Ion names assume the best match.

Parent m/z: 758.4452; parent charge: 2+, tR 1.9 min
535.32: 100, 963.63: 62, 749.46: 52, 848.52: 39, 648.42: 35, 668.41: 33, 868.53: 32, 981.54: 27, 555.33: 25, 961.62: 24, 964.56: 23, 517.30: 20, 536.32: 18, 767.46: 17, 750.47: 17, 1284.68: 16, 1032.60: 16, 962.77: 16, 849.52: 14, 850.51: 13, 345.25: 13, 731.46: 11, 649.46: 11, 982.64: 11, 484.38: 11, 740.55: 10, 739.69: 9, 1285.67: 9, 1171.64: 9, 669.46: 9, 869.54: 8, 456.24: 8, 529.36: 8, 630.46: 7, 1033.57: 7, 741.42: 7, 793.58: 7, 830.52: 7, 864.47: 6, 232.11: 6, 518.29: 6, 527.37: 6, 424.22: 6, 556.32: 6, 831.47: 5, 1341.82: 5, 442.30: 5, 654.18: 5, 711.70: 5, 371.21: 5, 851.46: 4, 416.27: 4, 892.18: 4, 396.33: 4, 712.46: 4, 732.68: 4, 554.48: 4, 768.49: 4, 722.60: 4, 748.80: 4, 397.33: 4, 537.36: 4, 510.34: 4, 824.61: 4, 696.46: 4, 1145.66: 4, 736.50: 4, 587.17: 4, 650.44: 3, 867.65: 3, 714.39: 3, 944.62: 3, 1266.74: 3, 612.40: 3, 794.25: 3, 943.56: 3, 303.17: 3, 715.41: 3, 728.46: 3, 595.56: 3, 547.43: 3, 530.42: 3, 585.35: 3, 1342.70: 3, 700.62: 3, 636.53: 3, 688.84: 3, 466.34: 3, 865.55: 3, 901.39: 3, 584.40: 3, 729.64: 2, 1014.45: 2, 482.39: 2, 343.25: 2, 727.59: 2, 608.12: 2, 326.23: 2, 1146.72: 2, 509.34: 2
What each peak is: y2 +GR = 232.11, y3 +L = 345.25, y4 +W[+3.9949] = 535.32, y5 +L = 648.42, y7 +VT = 848.52, y8 +L = 961.62, y9 +A = 1032.60, y10 +L = 1145.66, b4 = 371.21, b5 +L = 484.38, b6 +A = 555.33, b7 +L = 668.41, b8 +V = 767.46, b9 +T = 868.53, b10 +L = 981.54, b11 +W[+3.9949] = 1171.64, b12 +L = 1284.68, b13 +G = 1341.82, y4-H2O = 517.30, y5-H2O = 630.46, y6-H2O = 731.46, y7-H2O = 830.52, y8-H2O = 943.56, y8-NH3 = 944.62, b5-H2O = 466.34, b10-H2O = 963.63, b12-H2O = 1266.74, a4 = 343.25, a5 = 456.24, a6 = 527.37, y4 13C = 536.32, b6 13C = 556.32, y5 13C = 649.46, b7 13C = 669.46, b8 13C = 768.49, y7 13C = 849.52, b9 13C = 869.54, y8 13C = 962.77, b10-H2O 13C = 964.56, b10 13C = 982.64, y9 13C = 1033.57, y10 13C = 1146.72, b12 13C = 1285.67, b13 13C = 1342.70
Putative IDs:
1. ADLALALVTLW[+3.9949]LGR: 90%
PTMs: oxidation to kynurenine on W11
Monoisotopic mass: 1514.8821 Da
Share of listed intensity explained: 70%
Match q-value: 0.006
Observed mass: 1514.876 Da

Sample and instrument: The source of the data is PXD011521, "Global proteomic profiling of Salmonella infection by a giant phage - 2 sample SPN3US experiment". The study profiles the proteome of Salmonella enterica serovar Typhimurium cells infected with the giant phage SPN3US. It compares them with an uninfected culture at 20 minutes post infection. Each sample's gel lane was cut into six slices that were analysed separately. Proteins were cut into peptides with trypsin. Tandem mass spectra were obtained on LTQ Orbitrap Velos. The fragment scans are low resolution (about ±0.5 m/z).